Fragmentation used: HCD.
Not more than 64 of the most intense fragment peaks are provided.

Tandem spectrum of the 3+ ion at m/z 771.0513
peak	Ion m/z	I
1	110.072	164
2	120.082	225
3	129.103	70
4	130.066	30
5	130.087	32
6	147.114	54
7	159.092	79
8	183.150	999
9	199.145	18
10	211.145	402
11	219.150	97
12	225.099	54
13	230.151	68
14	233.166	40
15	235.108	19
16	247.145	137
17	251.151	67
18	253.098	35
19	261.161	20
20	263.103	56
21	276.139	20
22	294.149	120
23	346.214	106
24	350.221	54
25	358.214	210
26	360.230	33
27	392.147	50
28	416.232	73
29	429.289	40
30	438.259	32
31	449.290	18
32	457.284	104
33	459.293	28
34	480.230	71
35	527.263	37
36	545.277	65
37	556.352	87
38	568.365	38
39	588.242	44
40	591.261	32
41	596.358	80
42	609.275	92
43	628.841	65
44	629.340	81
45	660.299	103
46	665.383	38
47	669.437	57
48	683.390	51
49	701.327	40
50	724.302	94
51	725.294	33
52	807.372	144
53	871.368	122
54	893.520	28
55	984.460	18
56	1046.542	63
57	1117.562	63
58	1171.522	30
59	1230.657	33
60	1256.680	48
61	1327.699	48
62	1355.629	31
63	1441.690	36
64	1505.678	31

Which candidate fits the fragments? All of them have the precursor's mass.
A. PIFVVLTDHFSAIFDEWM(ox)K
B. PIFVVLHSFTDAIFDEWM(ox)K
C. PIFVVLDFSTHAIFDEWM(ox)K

Choose B, PIFVVLHSFTDAIFDEWM(ox)K. The counts of b and y ions that match are 15 for A, 17 for B and 15 for C.

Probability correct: 0.90
Peak assignments: 110.072: H immonium, 120.082: F immonium, 129.103: y1-H2O, 130.087: y1-NH3, 147.114: y1, 159.092: W immonium, 183.150: a2, 199.145: internal VV, 211.145: b2, 219.150: internal FV-CO, 225.099: internal HS, 230.151: y2-CH4SO, 233.166: internal IF-CO, 235.108: internal SF, 247.145: internal FV, 251.151: internal LH, 261.161: internal IF, 263.103: internal FD, 276.139: y2-H2O, 294.149: y2, 346.214: internal FVV, 350.221: internal VLH, 358.214: b3, 360.230: internal IFV, 392.147: internal FDE, 416.232: y3-CH4SO, 429.289: a4, 438.259: b8-H2O^2, 449.290: internal VVLH, 457.284: b4, 480.230: y3, 545.277: y4-CH4SO, 556.352: b5, 591.261: y4-H2O, 609.275: y4, 628.841: b11^2, 629.340: b11^2 13C, 660.299: y5-CH4SO, 669.437: b6, 724.302: y5, 807.372: y6-CH4SO, 871.368: y6, 893.520: b8, 984.460: y7, 1256.680: b11, 1327.699: b12, 1505.678: y12